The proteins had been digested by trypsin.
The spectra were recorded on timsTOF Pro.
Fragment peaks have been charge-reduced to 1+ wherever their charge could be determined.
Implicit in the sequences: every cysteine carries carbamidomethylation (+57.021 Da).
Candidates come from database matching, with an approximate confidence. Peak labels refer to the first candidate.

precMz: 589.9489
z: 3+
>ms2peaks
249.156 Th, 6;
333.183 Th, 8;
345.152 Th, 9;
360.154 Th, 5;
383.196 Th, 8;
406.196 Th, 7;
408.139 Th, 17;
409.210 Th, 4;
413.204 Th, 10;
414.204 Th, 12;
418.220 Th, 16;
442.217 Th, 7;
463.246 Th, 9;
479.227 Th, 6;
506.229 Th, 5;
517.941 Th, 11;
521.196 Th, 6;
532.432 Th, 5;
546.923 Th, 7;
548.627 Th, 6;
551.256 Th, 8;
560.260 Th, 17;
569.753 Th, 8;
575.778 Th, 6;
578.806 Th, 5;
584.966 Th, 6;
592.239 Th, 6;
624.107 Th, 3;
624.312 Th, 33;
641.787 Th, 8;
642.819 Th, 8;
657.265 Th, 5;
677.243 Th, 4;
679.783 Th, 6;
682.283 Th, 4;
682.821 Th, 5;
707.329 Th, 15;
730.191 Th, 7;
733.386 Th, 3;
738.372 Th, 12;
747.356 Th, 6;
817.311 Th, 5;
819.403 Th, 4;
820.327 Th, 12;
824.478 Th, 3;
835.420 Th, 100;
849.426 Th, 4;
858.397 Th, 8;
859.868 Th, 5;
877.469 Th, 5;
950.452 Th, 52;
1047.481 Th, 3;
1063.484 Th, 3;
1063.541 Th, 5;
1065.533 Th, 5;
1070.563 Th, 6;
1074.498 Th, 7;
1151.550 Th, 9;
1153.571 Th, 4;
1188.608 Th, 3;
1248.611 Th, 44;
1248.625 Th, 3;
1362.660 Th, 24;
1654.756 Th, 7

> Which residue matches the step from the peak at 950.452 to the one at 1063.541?
Subtraction gives 113.089, which matches the residue mass of leucine or isoleucine (L/I) (113.084).

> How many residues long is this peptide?
Peptide length = 14 residues.

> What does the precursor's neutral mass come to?
(m/z − 1.00728) × 3 = 1766.825 Da.

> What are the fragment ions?
ion	m/z
y6	835.420
y7	950.452
y10 2+	624.312
y11	1362.660
YED internal	408.139
y6 2+	418.220
y5	738.372
DPSI internal	413.204
y3	463.246
b3	406.196
y13	1654.756
a2	249.156
y9 2+	575.778
y8	1063.541
DPF internal	360.154

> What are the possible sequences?
LYEDPSIDPFQCRK
Assignment confidence: very strong, 99%

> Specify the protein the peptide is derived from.
Alpha-1-antitrypsin 1-6 (Serpina1f, Q9DCQ7), residues 30 to 43.